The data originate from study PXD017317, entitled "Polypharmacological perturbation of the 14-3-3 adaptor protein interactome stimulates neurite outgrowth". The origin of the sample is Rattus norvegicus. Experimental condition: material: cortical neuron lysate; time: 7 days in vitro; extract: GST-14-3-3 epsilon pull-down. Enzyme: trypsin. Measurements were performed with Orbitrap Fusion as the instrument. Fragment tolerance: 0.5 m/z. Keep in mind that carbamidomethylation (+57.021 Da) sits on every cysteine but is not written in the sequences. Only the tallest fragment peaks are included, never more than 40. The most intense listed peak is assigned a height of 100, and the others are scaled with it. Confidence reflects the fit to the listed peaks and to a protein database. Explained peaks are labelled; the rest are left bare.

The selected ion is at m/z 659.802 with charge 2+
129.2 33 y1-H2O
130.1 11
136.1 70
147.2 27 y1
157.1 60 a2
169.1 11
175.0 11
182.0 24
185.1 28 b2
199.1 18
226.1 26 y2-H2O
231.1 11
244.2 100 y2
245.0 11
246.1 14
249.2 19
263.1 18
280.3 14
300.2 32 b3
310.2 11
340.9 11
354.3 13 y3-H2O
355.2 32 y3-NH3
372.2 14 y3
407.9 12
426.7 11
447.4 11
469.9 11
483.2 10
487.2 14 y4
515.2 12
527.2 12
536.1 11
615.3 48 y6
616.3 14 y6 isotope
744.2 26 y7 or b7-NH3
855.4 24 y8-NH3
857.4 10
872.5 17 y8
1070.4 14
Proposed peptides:
- ALDM[Oxidation]QEGADQPK 0.99
Monoisotopic mass: 1317.5871 Da
Cleavages seen: 8 of 11
Protein match: 6-phosphofructo-2-kinase/fructose-2,6-bisphosphatase 2 (Pfkfb2, Q9JJH5)
Observed mass: 1317.589 Da
Stretches of unproven order: A1-L2, Q5-E6, G7-A8